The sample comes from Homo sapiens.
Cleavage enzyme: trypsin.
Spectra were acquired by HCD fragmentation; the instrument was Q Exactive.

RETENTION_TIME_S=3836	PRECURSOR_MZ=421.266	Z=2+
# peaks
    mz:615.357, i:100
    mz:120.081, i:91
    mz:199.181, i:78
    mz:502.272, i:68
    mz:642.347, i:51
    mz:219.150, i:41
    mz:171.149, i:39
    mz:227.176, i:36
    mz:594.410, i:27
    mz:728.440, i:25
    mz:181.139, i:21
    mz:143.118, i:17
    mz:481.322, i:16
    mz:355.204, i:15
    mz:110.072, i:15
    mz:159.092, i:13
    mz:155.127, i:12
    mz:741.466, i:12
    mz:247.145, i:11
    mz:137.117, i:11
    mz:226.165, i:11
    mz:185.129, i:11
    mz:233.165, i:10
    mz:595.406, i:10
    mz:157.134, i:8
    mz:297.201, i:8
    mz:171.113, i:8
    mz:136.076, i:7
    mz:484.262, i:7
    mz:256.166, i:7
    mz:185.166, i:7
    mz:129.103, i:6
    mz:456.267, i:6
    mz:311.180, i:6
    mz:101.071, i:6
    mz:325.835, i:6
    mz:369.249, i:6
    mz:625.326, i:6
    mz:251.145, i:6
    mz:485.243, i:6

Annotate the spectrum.
ion	m/z
y1+ +R[+6.0201]	181.139
y3+ +SS	355.204
y4+ +F	502.272
y5+ +I	615.357
y6+ +L	728.440
b2+ +IL	227.176
y2-NH3+	251.145
y4-H2O+	484.262
y4-NH3+	485.243
a2+	199.181
F immonium	120.081

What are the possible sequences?
1. ILIFSSR[+6.0201] (0.99)